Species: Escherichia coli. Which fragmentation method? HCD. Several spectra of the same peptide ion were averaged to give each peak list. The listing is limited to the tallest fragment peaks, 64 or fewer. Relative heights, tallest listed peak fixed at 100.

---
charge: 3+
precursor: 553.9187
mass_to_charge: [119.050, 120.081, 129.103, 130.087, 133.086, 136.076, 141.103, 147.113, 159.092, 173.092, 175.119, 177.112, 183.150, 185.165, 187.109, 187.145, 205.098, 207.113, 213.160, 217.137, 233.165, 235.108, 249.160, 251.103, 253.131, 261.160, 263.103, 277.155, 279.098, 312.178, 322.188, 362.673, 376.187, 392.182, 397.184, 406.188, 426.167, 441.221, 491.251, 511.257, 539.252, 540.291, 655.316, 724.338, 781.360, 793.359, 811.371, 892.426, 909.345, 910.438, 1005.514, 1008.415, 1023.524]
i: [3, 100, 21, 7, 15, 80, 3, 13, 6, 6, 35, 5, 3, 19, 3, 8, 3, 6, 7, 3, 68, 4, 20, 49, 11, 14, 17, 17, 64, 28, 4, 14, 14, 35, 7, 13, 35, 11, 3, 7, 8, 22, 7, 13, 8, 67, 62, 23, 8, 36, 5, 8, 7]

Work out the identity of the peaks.
175.119 y1 +R, 312.178 y2 +H, 441.221 y3 +E, 540.291 y4 +V, 655.316 y5 +D, 909.345 y7 +SS[+79.9663], 1008.415 y8 +V, 261.160 b2 +IF, 376.187 b3 +D, 539.252 b4 +Y, 724.338 y6-H3PO4, 362.673 y6-H3PO4(2+), 811.371 y7-H3PO4, 406.188 y7-H3PO4(2+), 910.438 y8-H3PO4, 1023.524 y9-H3PO4, 233.165 a2, 511.257 a4, 185.165 internal LV-CO, 187.109 internal VS, 213.160 internal LV, 235.108 internal FD-CO, 249.160 internal YL-CO, 251.103 internal DY-CO, 263.103 internal FD, 277.155 internal YL, 279.098 internal DY, 392.182 internal DYL, 426.167 internal FDY, 491.251 internal DYLV, 120.081 immonium F, 136.076 immonium Y

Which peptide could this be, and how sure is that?
IFDYLVSS[+79.9663]DVEHR
Reliability: 98%